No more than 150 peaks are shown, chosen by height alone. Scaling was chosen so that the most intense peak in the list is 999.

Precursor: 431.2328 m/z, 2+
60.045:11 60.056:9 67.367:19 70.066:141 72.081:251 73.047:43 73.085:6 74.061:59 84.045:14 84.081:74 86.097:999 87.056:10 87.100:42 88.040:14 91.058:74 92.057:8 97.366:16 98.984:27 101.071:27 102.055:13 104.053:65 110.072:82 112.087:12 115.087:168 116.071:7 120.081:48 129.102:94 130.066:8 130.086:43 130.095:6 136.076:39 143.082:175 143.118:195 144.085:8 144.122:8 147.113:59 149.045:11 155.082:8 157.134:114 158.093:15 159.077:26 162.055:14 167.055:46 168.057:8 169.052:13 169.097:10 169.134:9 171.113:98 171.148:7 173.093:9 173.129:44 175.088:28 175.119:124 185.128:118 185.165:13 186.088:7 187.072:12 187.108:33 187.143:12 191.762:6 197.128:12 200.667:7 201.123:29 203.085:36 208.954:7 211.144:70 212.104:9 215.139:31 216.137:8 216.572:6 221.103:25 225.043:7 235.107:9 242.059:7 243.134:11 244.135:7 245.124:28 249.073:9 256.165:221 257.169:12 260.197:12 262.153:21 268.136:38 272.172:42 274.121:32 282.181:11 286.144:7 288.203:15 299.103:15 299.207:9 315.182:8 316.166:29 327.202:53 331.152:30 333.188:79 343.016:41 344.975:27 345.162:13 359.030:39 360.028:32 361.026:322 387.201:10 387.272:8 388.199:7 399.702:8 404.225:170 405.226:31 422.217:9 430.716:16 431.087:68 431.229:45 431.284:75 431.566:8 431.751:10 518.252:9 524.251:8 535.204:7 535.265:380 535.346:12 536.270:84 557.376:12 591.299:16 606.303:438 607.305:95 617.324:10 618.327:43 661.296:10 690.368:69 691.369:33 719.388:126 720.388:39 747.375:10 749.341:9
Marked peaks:
imm S 60.045
imm L/I 86.097
imm L/I isotope 87.100
imm M 104.053
imm R-NH3 112.087
a2 115.087
b2 143.082
b2 isotope 144.085
internal-AL-CO 157.134
y1-NH3 158.093
internal-AS 159.077
internal-AM-CO 175.088
y1 175.119
internal-AL 185.128
internal-AM 203.085
y2-NH3 245.124
b3 256.165
b3 isotope 257.169
y2 262.153
y5++ 268.136
internal-AMA 274.121
a4 299.207
b4 327.202
y3 333.188
internal-AMAA 345.162
y4-NH3 387.201
y4 404.225
y4 isotope 405.226
y5 535.265
y5 isotope 536.270
y6 606.303
y6 isotope 607.305
y7 719.388
y7 isotope 720.388
Proposed sequence: AALAMAASR (prob. 0.99)
Theoretical neutral mass: 860.4538 Da; Protein: Histidinol dehydrogenase (hisD, A1B3F7); Protein positions: 86-94; Protein's organism: Paracoccus denitrificans; Observed mass: 860.451 Da; Stretches of unproven order: none

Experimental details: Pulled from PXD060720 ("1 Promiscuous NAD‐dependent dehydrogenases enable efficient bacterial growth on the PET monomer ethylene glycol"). Source species: Paracoccus denitrificans SD1. The study asks which enzymes let Paracoccus denitrificans grow on the PET monomer ethylene glycol. Label-free whole-cell proteomics compared cells grown on ethylene glycol with cells grown on glyoxylate, and also profiled laboratory-evolved strains grown on ethylene glycol. Sample conditions: material: cells. Protein digestion was performed with trypsin. Fragmentation: HCD; instrument: Orbitrap Exploris 480.